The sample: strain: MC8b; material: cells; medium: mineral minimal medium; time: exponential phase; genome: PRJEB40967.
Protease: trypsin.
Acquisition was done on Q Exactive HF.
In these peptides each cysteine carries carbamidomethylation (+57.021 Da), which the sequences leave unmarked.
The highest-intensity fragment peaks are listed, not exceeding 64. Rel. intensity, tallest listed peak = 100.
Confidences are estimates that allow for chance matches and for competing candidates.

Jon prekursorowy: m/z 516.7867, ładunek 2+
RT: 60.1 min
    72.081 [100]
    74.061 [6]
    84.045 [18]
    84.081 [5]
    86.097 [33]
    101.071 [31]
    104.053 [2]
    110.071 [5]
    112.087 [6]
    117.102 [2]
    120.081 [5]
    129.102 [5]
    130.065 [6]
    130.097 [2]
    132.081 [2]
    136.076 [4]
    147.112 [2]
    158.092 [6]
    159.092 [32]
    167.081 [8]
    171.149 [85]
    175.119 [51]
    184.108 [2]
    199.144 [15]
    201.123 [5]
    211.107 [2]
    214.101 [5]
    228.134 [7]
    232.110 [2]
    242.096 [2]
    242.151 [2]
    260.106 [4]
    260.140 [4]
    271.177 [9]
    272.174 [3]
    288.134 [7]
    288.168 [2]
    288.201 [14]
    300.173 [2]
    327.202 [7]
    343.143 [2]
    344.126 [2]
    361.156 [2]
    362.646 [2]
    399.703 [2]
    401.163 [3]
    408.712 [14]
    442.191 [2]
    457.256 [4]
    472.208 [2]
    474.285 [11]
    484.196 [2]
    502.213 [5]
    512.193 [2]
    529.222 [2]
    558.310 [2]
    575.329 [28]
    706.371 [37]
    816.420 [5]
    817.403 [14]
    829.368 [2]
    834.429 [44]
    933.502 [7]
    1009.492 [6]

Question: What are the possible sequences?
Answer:
  VVQMTWLR	0.99

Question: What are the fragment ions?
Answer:
| m/z | ion |
|---|---|
| 72.081 | imm V |
| 171.149 | a2 |
| 175.119 | y1 |
| 834.429 | y6 |
| 706.371 | y5 |
| 86.097 | imm L/I |
| 159.092 | imm W |
| 101.071 | imm Q |
| 575.329 | y4 |
| 84.045 | imm Q-NH3 |
| 199.144 | b2 |
| 408.712 | y6-H2O^2 |
| 817.403 | y6-NH3 |
| 288.201 | y2 |
| 474.285 | y3 |
| 271.177 | y2-NH3 |
| 933.502 | y7 |
| 228.134 | int. VQ |
| 288.134 | int. TW |
| 327.202 | b3 |
| 74.061 | imm T |
| 158.092 | y1-NH3 |
| 112.087 | imm R-NH3 |
| 816.420 | y6-H2O |
| 260.106 | int. QM |
| 457.256 | y3-NH3 |
| 260.140 | int. TW-CO |
| 343.143 | int. QMT-H2O |
| 361.156 | int. QMT |
| 288.168 | y4^2 |
| 104.053 | imm M |
| 232.110 | int. QM-CO |